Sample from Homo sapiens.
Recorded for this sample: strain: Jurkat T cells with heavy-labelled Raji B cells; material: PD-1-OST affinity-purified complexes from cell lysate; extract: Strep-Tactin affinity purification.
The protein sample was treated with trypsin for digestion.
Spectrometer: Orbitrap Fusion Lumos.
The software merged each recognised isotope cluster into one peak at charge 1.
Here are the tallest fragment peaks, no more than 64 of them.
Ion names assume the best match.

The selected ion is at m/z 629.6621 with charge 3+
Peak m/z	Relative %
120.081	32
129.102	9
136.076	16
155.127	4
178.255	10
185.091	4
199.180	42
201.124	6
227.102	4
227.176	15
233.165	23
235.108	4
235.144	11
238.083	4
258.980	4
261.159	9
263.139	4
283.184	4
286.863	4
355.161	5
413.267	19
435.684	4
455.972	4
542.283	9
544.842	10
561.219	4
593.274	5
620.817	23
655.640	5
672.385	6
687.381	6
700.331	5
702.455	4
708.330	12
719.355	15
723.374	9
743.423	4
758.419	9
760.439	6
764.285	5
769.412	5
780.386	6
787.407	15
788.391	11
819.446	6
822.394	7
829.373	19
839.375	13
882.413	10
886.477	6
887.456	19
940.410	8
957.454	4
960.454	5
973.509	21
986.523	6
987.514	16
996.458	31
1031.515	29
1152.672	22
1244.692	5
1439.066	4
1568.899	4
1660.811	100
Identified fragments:
| m/z | ion |
|---|---|
| 769.412 | y(6)+ |
| 987.514 | y(8)+ +AF |
| 723.374 | y(12)++ |
| 780.386 | y(13)++ +N |
| 1660.811 | y(14)+ +T |
| 887.456 | y(15)++ +I |
| 227.176 | b(2)+ +LI |
| 542.283 | y(9)-NH3++ |
| 822.394 | y(14)-NH3++ |
| 199.180 | a(2)+ |
| 120.081 | immonium F |
| 136.076 | immonium Y |
Proposed sequence: LITNSEEIAFYNGNK(+8.01)R(+10.01) (possible, 55%)
Neutral mass: 1885.964 Da